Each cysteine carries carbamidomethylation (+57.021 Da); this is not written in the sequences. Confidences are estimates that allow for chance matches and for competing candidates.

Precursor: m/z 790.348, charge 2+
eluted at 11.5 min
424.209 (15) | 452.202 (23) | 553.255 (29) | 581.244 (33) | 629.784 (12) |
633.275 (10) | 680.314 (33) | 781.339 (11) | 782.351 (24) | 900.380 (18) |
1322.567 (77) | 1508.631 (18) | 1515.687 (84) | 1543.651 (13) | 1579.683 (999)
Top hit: AWGHEVTDMGTM[Oxidation]TK, 0.80; alternatively AWGHEVTDM[Oxidation]GTMTK, 0.20
From protein: Serine hydroxymethyltransferase (glyA, B2UM06)
Protein's organism: Akkermansia muciniphila
Peaks accounted for, assuming the first: y5 (553.255) | y8 +TDM (900.380) | y11 2+ +HEV (633.275) | y12 +G (1322.567) | y13 +W (1508.631) | b4 (452.202) | b5 +E (581.244) | b6 +V (680.314) | a4 (424.209) | parent-H2O 2+ (781.339) | parent (1579.683)

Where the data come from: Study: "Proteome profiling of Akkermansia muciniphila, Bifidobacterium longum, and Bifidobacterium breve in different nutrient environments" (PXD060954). Sample: Akkermansia muciniphila ATCC BAA-835. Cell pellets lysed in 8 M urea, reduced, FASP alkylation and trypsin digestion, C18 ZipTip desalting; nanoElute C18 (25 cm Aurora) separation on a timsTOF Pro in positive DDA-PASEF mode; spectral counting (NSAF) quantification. Conditions of this sample: strain: ATCC BAA-835; treatment: monoculture; medium: BHI base medium; material: cell pellet; time: 24 h. Proteins were proteolysed with trypsin. MS used: timsTOF Pro.